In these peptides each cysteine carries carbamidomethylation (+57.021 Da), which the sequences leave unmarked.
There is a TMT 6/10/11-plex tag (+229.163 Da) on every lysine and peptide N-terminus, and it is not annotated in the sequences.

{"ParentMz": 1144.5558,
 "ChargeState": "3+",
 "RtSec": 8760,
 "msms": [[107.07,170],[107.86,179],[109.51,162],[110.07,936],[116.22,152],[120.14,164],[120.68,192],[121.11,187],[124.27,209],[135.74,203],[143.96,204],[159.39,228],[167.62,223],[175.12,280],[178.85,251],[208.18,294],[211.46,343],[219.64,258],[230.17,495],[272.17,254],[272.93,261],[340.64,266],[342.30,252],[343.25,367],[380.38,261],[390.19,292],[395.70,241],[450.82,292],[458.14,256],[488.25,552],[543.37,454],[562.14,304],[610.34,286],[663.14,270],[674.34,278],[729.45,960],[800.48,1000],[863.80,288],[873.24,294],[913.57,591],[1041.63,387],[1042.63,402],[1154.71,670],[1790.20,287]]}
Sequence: ITVWALQLHPQDCDQNYLEFQDSPER
Est. probability: 0.90
Chemical formula: C149[13C]4H228N39[15N]O48S
Matched intensity: 48%
Cleavages seen: 9 of 25
Observed mass: 3430.646 Da
Peak annotations: {"imm. H": 110.07, "y1": 175.12, "cleaved tag": 230.17, "b1": 343.25, "y4": 488.25, "b3": 543.37, "b4": 729.45, "b5": 800.48, "b6": 913.57, "b7": 1041.63, "b7 isotope": 1042.63, "b8": 1154.71}

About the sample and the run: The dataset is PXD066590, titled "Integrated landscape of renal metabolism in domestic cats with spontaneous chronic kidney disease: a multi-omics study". The sample under study is from Felis catus. The proteins underwent trypsin digestion. Data were collected on Orbitrap Fusion Lumos.